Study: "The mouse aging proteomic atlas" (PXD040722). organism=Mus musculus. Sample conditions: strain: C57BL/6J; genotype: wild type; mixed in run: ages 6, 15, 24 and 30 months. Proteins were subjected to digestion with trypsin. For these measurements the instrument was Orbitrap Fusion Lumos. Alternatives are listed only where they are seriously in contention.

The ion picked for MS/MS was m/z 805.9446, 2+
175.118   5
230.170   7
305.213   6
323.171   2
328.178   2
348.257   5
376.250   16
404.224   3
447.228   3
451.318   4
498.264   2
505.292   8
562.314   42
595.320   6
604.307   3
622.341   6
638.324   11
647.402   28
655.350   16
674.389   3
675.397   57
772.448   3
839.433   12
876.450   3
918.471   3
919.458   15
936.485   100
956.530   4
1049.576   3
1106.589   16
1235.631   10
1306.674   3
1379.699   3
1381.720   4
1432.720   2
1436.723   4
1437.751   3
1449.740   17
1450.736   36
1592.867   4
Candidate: [TMTpro]-AEGIPPSPPGAGTR (prob. 99%)
Modified residues: a TMTpro tag on the N-terminus
Elemental formula: C64[13C]7H116N18[15N]2O22
Precursor mass error: -0.1 ppm
Share of listed intensity explained: 77%
Cleavages seen: 8 of 13
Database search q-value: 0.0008
Protein: Obscurin (Obscn, A2AAJ9)
Position in protein: 230-243
Neutral mass: 1609.875 Da
Order taken from the database: P6-S7, P8-G10, A11-T13
Labelled peaks: {"175.12": "y1+", "305.21": "tag ion", "323.17": "internal-PPGA", "328.18": "y7++", "348.26": "a1+", "376.25": "b1+", "404.22": "y4+", "505.29": "b2+", "562.31": "b3+", "638.32": "y7-NH3+", "647.40": "a4+", "655.35": "y7+", "675.40": "b4+", "772.45": "b5+", "839.43": "y9+", "918.47": "y10-H2O+", "919.46": "y10-NH3+", "936.49": "y10+", "956.53": "b7+", "1049.58": "y11+", "1106.59": "y12+", "1235.63": "y13+"}